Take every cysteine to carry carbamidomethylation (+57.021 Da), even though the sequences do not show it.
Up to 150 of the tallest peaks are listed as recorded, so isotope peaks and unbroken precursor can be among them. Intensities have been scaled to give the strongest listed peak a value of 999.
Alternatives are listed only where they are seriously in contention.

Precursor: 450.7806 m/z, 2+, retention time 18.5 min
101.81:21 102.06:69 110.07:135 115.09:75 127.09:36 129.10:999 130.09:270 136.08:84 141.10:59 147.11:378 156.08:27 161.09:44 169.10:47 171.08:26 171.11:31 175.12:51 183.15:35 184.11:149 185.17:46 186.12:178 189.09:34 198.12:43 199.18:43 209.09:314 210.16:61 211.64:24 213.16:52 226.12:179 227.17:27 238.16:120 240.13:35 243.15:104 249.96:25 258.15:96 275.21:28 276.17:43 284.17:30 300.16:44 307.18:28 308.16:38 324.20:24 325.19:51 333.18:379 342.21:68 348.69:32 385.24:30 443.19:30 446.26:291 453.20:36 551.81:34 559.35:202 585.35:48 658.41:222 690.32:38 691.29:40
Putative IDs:
1. NKVIIGEK (prob. 99%)
Molecular formula: C40H73N11O12 | Cleavages seen: 5 of 7 | From protein: Efflux ABC transporter, permease protein (FUT82_12180, A0A0B7GW77) | Measured neutral mass: 899.547 Da | Residues the ladder does not order: N1-K2, G6-E7
Ion assignments: y1 +K at 147.11, y3 +GE at 333.18, y4 +I at 446.26, y5 +I at 559.35, y6 +V at 658.41, b2 +NK at 243.15, b3 +V at 342.21, y1-18 at 129.10, y1-17 at 130.09, y2-18 at 258.15, y7-17^2 at 385.24, b2-17 at 226.12, b3-18 at 324.20, b3-17 at 325.19, internal IG at 171.11, internal VI-28 at 185.17, internal II-28 at 199.18, internal VI at 213.16, internal II at 227.17, internal IGE at 300.16, Imm-E at 102.06

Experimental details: The sample: material: cell pellet. Protease: trypsin. The spectra were recorded on Q Exactive.